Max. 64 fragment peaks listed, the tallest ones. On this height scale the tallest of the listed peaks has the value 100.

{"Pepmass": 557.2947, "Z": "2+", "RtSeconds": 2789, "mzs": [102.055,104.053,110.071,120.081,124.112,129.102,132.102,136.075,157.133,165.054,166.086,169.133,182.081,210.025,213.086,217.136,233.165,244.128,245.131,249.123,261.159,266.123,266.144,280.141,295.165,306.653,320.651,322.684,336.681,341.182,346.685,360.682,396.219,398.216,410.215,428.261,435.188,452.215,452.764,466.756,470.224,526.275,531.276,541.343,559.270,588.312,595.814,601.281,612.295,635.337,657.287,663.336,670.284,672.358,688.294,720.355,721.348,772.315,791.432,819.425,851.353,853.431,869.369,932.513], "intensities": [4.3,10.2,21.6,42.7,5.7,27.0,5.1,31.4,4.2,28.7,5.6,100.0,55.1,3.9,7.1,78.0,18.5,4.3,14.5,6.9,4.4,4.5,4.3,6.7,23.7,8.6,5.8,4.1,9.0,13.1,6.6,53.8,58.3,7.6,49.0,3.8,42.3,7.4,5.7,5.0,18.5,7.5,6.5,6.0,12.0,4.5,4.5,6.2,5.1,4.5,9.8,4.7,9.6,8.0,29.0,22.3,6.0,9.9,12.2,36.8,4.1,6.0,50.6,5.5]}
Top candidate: FLHQHGVIY - confident
PTMs: none
Molecular formula: C54H76N14O12
Calculated monoisotopic mass: 1112.5767 Da
Mass error: -1.7 ppm
Share of listed intensity explained: 38%
Backbone bonds with an ion: 7 of 8
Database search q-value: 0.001
Protein: Protein kinase C epsilon type (PRKCE, Q02156)
Position in protein: 522-530
Species: Homo sapiens
Measured neutral mass: 1112.575 Da
Cleavage: one end was not made by the enzyme
Residues whose order the peaks leave open: F1-L2
Peak labels:
m/z 110.071: imm. H
m/z 120.081: imm. F
m/z 136.075: imm. Y
m/z 182.081: y1
m/z 233.165: a2
m/z 261.159: b2
m/z 295.165: y2
m/z 360.682: b6(2+)
m/z 398.216: b3
m/z 410.215: b7(2+)
m/z 466.756: b8(2+)
m/z 526.275: b4
m/z 588.312: y5
m/z 635.337: a5
m/z 663.336: b5
m/z 720.355: b6
m/z 791.432: a7
m/z 819.425: b7
m/z 853.431: y7
m/z 932.513: b8

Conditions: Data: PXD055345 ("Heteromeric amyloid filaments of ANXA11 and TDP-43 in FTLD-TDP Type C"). The sample was obtained from Homo sapiens. Conditions of this sample: material: prefrontal cortex, sarkosyl-insoluble filament extract; clinical group: FTLD-TDP type C; extract: sarkosyl-insoluble, chymotrypsin digest; fraction: 1. Proteolytic enzyme: chymotrypsin. How were the spectra acquired? On Q Exactive Plus, using HCD.